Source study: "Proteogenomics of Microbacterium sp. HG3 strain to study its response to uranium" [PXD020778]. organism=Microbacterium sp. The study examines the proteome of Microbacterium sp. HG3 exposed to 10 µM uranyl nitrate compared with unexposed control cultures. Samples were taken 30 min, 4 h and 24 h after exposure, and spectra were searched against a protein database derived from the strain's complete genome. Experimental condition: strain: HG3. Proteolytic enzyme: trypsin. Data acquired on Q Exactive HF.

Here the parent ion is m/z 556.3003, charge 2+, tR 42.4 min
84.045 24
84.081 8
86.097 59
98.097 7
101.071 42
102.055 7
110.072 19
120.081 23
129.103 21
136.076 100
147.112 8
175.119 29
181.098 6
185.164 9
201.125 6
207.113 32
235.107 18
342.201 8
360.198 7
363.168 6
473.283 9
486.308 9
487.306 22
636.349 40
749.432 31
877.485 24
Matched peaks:
m/z 175.12: y(1) +R
m/z 360.20: y(3) +QG
m/z 473.28: y(4) +L
m/z 636.35: y(5) +Y
m/z 749.43: y(6) +L
m/z 877.49: y(7) +Q
m/z 235.11: b(2) +AY
m/z 363.17: b(3) +Q
m/z 207.11: a(2)
m/z 84.05: Imm-Q-NH3
m/z 86.10: Imm-L/I
m/z 101.07: Imm-Q
m/z 136.08: Imm-Y
Ranked matches:
1) AYQLYLQGR [99%]
PTMs: none
Calculated mass: 1110.5822 Da
Precursor mass error: +3.5 ppm
Share of listed intensity explained: 73%
Order taken from the database: A1-Y2, Q7-G8